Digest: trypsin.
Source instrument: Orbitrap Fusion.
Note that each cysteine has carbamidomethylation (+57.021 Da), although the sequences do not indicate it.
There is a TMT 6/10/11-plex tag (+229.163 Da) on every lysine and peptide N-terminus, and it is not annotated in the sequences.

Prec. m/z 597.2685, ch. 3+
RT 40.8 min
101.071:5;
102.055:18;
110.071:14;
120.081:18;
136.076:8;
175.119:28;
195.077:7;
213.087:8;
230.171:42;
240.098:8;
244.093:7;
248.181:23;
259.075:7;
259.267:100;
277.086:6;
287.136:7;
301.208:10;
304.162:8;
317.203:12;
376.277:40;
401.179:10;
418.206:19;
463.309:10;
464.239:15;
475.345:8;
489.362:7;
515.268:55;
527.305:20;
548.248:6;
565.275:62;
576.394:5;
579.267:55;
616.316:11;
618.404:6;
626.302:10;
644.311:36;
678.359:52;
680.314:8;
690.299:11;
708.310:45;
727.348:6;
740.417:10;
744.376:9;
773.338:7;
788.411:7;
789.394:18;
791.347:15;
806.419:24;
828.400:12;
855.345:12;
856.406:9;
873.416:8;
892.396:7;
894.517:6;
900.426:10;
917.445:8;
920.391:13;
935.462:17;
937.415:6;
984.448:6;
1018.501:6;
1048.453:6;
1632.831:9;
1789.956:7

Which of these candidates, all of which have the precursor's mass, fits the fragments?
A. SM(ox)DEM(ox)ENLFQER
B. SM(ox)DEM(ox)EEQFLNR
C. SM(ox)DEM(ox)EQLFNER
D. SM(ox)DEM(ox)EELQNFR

C; SM(ox)DEM(ox)EQLFNER.

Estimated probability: 0.99
Peak assignments: Q immonium (101.071) | E immonium (102.055) | F immonium (120.081) | y1 (175.119) | tag ion (230.171) | int. NE (244.093) | int. EM(ox)-H2O (259.075) | int. EM(ox) (277.086) | y2-NH3 (287.136) | y2 (304.162) | b1 (317.203) | y3-NH3 (401.179) | y3 (418.206) | b2 (464.239) | b3-CH4SO (515.268) | y4-NH3 (548.248) | y4 (565.275) | b3 (579.267) | b4-CH4SO (644.311) | y5 (678.359) | a4 (680.314) | b4-H2O (690.299) | b4 (708.310) | y6-H2O (788.411) | y6-NH3 (789.394) | b5-CH4SO (791.347) | y6 (806.419) | b5 (855.345) | y7-H2O (917.445) | b6-CH4SO (920.391) | y7 (935.462) | y8-CH4SO (1018.501) | b7-CH4SO (1048.453)